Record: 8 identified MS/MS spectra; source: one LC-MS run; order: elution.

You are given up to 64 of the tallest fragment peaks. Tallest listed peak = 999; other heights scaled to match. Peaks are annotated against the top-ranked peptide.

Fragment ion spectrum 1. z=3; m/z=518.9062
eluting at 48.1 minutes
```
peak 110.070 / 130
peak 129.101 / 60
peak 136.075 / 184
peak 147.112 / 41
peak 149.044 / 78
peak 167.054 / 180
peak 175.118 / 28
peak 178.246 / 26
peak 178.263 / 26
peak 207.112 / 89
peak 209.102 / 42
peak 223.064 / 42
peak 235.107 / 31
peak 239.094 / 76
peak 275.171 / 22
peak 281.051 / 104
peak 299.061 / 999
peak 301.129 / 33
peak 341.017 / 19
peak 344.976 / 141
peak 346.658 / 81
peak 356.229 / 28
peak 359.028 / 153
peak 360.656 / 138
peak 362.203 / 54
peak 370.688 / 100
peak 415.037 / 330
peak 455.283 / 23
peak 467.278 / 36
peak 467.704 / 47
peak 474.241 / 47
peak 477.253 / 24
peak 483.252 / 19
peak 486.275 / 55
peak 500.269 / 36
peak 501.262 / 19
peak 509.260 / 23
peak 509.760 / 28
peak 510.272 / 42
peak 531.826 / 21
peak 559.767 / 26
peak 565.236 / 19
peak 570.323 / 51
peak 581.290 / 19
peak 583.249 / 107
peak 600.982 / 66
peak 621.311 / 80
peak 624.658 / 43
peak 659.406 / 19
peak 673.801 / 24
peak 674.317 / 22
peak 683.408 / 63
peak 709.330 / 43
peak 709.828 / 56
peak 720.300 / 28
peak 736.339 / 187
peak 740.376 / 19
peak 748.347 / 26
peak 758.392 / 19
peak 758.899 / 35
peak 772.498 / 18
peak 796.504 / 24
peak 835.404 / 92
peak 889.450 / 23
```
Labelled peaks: 110.070 = immonium H | 175.118 = y1 | 209.102 = b2 | 360.656 = b7++ | 467.704 = b9++ | 474.241 = y4 | 565.236 = b6-H2O | 583.249 = b6 | 621.311 = y5 | 673.801 = y12++ | 709.330 = y13++ | 709.828 = y13++ M+1 | 720.300 = b7 | 736.339 = y6 | 835.404 = y7
Peptide matches:
1. HAESTGHVDFGQNR 0.99
Chemical formula: C64H95N23O23
Intensity explained: 22%
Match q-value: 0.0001
Observed mass: 1553.697 Da

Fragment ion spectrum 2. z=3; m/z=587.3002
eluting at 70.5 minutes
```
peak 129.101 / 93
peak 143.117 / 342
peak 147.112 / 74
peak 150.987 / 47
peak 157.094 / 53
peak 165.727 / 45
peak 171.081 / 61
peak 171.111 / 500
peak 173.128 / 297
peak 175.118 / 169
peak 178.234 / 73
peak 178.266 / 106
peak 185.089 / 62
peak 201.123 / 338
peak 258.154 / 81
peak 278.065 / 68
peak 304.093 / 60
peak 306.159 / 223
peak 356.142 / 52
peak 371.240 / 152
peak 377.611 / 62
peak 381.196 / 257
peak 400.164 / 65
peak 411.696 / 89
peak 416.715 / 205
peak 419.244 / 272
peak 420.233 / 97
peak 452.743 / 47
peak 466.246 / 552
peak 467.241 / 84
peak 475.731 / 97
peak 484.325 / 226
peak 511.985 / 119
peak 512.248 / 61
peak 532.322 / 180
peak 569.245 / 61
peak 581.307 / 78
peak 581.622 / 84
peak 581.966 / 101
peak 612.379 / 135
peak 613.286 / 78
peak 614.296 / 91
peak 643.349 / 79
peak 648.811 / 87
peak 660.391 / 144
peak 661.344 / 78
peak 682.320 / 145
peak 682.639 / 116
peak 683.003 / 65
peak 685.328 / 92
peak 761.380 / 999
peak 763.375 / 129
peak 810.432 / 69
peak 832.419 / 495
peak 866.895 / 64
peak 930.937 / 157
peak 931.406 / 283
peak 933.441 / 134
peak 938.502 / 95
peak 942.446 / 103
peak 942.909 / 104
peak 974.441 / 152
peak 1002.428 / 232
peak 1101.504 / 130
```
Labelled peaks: 129.101 = y1-H2O | 147.112 = y1 | 411.696 = b8++ | 467.241 = b5-H2O | 475.731 = b9++ | 581.307 = precursor-H2O+++ | 581.622 = precursor-NH3+++ | 613.286 = b11++ | 614.296 = b6 | 648.811 = b12++ | 685.328 = b7 | 938.502 = y8
Peptide matches:
1. RPSSGEAHQFQALGFK 0.90
Chemical formula: C78H118N24O23
Intensity explained: 11%
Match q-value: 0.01
Observed mass: 1758.879 Da

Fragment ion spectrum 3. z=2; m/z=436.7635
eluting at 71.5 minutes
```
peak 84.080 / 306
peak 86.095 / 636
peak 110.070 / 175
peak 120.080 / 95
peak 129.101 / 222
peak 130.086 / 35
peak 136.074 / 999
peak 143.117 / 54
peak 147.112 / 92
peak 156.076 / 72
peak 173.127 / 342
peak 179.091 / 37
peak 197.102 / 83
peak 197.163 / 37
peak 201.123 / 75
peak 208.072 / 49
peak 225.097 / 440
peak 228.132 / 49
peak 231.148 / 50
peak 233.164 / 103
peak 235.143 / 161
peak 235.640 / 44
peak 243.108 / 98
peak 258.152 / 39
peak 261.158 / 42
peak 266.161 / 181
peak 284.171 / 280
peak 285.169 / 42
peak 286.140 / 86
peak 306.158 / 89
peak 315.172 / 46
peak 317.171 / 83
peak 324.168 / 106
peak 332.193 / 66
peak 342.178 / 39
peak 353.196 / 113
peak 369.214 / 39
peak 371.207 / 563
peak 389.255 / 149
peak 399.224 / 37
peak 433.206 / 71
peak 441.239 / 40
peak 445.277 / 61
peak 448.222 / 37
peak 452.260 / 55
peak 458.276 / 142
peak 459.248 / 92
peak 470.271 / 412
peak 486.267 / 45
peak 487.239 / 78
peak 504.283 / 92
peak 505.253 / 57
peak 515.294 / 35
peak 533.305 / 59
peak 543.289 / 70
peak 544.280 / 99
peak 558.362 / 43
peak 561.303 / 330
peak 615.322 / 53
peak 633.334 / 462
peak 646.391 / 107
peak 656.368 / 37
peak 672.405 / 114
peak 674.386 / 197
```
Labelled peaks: 84.080 = immonium K-NH3 | 86.095 = immonium L/I | 129.101 = y1-H2O | 130.086 = y1-NH3 | 147.112 = y1 | 173.127 = a2 | 201.123 = b2 | 332.193 = y3 | 445.277 = y4 | 558.362 = y5 | 672.405 = y6
Peptide matches:
1. SLNLINAK 0.99
Chemical formula: C38H69N11O12
Intensity explained: 22%
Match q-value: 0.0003
Observed mass: 871.512 Da

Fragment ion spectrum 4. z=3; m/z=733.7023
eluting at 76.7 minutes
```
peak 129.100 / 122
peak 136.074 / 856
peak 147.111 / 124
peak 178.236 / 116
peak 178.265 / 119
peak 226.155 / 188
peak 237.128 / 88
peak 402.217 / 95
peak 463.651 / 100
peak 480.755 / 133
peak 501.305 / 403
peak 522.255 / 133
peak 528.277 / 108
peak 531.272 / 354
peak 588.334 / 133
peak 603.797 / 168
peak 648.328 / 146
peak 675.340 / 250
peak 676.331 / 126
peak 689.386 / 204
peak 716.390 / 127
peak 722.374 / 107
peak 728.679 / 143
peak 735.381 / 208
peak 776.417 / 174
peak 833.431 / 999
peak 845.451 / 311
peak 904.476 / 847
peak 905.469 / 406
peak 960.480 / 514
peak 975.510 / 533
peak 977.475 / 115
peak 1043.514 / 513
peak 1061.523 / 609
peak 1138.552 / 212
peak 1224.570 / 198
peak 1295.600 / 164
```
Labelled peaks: 136.074 = immonium Y | 147.111 = y1 | 226.155 = int. PK | 501.305 = y4 | 522.255 = b9-H2O++ | 528.277 = b4 | 531.272 = b9++ | 588.334 = y5 | 603.797 = b10-H2O++ | 648.328 = b11++ | 675.340 = b5 | 689.386 = y6 | 776.417 = y7 | 833.431 = y8 | 845.451 = b7 | 904.476 = y9 | 960.480 = b8 | 975.510 = y10 | 1043.514 = b9-H2O | 1061.523 = b9 | 1138.552 = y11 | 1224.570 = b10
Peptide matches:
1. REEIFGLDTYAAGSTSPKEK 0.99
Chemical formula: C96H151N25O34
Intensity explained: 79%
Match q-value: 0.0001
Observed mass: 2198.085 Da

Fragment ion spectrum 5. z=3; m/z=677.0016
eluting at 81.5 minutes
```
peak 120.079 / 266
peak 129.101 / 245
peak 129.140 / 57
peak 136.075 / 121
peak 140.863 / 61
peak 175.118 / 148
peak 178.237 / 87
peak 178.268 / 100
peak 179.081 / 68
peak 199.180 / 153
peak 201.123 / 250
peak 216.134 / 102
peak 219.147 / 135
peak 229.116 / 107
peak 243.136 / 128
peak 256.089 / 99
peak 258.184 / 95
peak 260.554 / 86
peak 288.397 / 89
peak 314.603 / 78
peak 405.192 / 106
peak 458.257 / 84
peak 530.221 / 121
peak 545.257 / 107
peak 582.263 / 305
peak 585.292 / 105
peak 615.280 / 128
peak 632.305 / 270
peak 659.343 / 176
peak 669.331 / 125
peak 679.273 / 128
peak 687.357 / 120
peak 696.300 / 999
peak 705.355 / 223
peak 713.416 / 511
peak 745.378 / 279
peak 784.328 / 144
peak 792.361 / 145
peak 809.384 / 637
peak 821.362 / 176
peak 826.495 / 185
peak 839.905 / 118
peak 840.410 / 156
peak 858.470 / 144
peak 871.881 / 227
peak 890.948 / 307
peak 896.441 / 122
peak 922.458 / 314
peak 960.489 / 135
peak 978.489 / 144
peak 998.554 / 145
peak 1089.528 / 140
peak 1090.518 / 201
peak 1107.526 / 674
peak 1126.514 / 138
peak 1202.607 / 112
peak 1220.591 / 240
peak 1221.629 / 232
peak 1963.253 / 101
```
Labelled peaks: 120.079 = immonium F | 129.101 = y1-H2O | 216.134 = b2 | 405.192 = y7++ | 458.257 = b4 | 545.257 = b10-H2O++ | 582.263 = y5 | 679.273 = y6-NH3 | 687.357 = b6 | 696.300 = y6 | 745.378 = y7-CH4SO | 792.361 = y7-NH3 | 809.384 = y7 | 858.470 = y8-CH4SO | 922.458 = y8 | 960.489 = b9-H2O | 978.489 = b9 | 1089.528 = b10-H2O | 1090.518 = b10-NH3 | 1107.526 = b10 | 1202.607 = b11-H2O
Peptide matches:
1. SKLEQTFGSELLNSM(+15.99)SNK 0.90
Chemical formula: C85H141N23O32S
Intensity explained: 48%
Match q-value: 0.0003
Observed mass: 2027.983 Da

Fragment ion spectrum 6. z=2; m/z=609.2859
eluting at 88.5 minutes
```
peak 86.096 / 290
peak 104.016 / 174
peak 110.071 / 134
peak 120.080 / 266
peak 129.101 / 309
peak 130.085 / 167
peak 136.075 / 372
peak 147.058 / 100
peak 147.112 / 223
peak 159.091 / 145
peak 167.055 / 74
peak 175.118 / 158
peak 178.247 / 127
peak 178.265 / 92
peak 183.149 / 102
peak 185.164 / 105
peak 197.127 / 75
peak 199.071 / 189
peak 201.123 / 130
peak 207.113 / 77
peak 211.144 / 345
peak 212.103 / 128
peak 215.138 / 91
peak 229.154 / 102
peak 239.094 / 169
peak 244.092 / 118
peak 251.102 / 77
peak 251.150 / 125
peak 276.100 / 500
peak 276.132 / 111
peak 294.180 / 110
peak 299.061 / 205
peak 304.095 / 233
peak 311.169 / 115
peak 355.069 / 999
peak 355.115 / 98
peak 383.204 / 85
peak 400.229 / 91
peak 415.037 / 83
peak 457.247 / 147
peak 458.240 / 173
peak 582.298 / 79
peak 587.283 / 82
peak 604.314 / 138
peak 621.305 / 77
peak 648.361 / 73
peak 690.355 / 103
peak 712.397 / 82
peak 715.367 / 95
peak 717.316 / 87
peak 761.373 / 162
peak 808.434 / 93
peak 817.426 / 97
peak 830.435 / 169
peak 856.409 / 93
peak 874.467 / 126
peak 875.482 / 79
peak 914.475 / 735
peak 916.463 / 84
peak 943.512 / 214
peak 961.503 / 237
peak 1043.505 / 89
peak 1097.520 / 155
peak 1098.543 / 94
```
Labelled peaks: 120.080 = immonium F | 129.101 = y1-H2O | 130.085 = y1-NH3 | 136.075 = immonium Y | 147.058 = a1 | 147.112 = y1 | 276.100 = a2 | 294.180 = y2 | 304.095 = b2 | 311.169 = int. PNV | 457.247 = y3 | 458.240 = int. PNVF | 587.283 = y4-NH3 | 604.314 = y4 | 621.305 = int. PNVFY | 817.426 = y6 | 914.475 = y7 | 1043.505 = y8
Peptide matches:
1. C[+71.0371]EPNVFYFK 0.90
Observed mass: 1216.557 Da

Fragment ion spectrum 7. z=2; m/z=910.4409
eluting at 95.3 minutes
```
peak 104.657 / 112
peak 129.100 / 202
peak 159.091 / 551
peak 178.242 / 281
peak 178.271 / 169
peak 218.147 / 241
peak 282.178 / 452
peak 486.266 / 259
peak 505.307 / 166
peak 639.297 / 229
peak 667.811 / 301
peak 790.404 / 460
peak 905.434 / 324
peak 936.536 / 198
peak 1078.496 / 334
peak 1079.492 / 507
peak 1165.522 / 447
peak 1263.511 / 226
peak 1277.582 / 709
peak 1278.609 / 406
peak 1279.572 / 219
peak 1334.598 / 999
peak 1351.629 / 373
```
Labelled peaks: 129.100 = y1-H2O | 159.091 = immonium W | 218.147 = y2 | 282.178 = b3-H2O | 486.266 = b4 | 639.297 = y11++ | 667.811 = y12++ | 790.404 = y7 | 905.434 = y8 | 1079.492 = y9 | 1277.582 = y11 | 1334.598 = y12
Peptide matches:
1. VSIWGPTC[+71.0371]DGLDC[+71.0371]IAK 0.90
Observed mass: 1818.867 Da

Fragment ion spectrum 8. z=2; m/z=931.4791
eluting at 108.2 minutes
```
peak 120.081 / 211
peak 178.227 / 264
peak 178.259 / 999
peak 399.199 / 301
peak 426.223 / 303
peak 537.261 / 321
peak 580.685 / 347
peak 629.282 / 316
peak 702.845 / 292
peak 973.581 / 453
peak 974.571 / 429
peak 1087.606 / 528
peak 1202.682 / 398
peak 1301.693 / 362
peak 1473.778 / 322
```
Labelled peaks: 120.081 = immonium F | 973.581 = y8 | 1087.606 = y9 | 1301.693 = y11 | 1473.778 = y13
Peptide matches:
1. DSSVTADVNPIENILFK 0.90
Chemical formula: C82H132N20O29
Intensity explained: 32%
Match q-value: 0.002
Observed mass: 1860.944 Da

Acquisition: Enzymatic digestion was performed using trypsin. These are HCD spectra.